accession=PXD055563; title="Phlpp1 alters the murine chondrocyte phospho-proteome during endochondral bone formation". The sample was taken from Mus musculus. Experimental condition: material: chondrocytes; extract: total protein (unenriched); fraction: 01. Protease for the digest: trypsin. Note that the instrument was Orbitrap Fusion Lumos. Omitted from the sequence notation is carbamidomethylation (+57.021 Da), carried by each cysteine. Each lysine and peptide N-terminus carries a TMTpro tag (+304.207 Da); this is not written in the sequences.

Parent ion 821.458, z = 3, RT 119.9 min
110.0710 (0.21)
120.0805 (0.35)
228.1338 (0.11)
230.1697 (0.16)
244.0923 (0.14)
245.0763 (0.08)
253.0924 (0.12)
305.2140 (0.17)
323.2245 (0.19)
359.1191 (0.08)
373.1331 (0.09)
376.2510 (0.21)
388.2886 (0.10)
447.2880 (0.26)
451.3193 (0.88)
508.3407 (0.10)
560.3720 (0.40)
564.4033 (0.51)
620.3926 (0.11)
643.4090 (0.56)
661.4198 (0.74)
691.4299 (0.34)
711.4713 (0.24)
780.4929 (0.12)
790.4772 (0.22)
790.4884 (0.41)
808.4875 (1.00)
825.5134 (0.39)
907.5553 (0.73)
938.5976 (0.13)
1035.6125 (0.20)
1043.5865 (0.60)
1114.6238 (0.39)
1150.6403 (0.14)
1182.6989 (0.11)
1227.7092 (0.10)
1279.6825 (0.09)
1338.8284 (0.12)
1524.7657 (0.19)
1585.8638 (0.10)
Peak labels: 451.32 [y(1)] | 564.40 [y(2)] | 711.47 [y(3)] | 825.51 [y(4)] | 938.60 [y(5)] | 376.25 [b(1)] | 447.29 [b(2)] | 560.37 [b(3)] | 661.42 [b(4)] | 808.49 [b(5)] | 907.56 [b(6)] | 1035.61 [b(7)] | 1150.64 [b(8)] | 1279.68 [b(9)] | 1524.77 [b(11)] | 643.41 [b(4)-H2O] | 790.48 [b(5)-H2O] | 780.49 [a(5)] | 228.13 [internal-VQ] | 244.09 [internal-QD] | 245.08 [internal-DE] | 359.12 [internal-DEN] | 373.13 [internal-QDE] | 120.08 [imm. F] | 305.21 [cleaved tag]
Best hit: AALTFVQDENMINFIK
Match confidence: 0.99
Modified residues: only the fixed ones
Theoretical neutral mass: 2461.3536 Da
Explained intensity: 72%
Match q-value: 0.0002
From protein: Tetratricopeptide repeat protein 39B (Ttc39b, Q8BYY4)
Taxon: Mus musculus
Observed mass: 2461.352 Da
Residues whose order the peaks leave open: N10-M11